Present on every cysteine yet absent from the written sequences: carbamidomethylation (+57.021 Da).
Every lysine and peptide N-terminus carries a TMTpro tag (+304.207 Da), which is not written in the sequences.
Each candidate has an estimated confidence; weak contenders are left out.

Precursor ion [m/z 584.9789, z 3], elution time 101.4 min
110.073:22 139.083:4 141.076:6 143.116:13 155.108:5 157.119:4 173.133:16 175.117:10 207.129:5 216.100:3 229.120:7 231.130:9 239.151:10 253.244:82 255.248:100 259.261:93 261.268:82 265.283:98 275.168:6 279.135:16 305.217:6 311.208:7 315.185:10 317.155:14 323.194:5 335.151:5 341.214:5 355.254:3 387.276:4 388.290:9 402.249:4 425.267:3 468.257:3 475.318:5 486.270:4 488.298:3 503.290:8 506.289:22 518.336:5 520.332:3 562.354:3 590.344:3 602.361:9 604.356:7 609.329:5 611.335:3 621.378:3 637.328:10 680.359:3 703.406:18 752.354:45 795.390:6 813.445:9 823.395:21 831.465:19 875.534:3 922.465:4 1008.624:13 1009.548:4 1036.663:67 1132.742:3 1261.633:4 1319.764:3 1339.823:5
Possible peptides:
1. SGGMDAVQTVTGGLR, 99%
Modified residues: only the fixed ones
Chemical formula: C66[13C]7H126N20[15N]2O25S
Monoisotopic mass: 1751.9161 Da
Bonds covered: 10 of 14
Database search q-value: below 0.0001
Measured neutral mass: 1751.915 Da
Assignments:
110.073 22 ?
139.083 4 ?
141.076 6 ?
143.116 13 ?
155.108 5 ?
157.119 4 ?
173.133 16 ?
175.117 10 y1
207.129 5 ?
216.100 3 ?
229.120 7 ?
231.130 9 ?
239.151 10 ?
253.244 82 ?
255.248 100 ?
259.261 93 ?
261.268 82 ?
265.283 98 ?
275.168 6 ?
279.135 16 ?
305.217 6 ?
311.208 7 ?
315.185 10 ?
317.155 14 ?
323.194 5 ?
335.151 5 ?
341.214 5 ?
355.254 3 ?
387.276 4 ?
388.290 9 ?
402.249 4 y4
425.267 3 ?
468.257 3 ?
475.318 5 ?
486.270 4 y5-NH3
488.298 3 ?
503.290 8 y5
506.289 22 b3
518.336 5 ?
520.332 3 ?
562.354 3 ?
590.344 3 ?
602.361 9 y6
604.356 7 ?
609.329 5 a4
611.335 3 ?
621.378 3 ?
637.328 10 b4
680.359 3 ?
703.406 18 y7
752.354 45 b5
795.390 6 ?
813.445 9 y8-H2O
823.395 21 b6
831.465 19 y8
875.534 3 ?
922.465 4 b7
1008.624 13 ?
1009.548 4 ?
1036.663 67 ?
1132.742 3 ?
1261.633 4 ?
1319.764 3 ?
1339.823 5 ?

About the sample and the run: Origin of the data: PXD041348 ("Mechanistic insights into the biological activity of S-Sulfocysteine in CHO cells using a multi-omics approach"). The sample under study is from Cricetulus griseus. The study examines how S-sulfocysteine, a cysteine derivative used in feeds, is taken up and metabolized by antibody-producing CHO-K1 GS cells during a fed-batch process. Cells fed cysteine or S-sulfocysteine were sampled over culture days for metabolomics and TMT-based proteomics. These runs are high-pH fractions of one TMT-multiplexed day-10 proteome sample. Sample conditions: run type: fraction series; strain: CHO-K1 GS; material: cells; extract: tryptic peptides, high pH reversed-phase fraction; fraction: fraction 3. Peptides were produced with trypsin as the protease. Mass spectrometer: timsTOF Pro.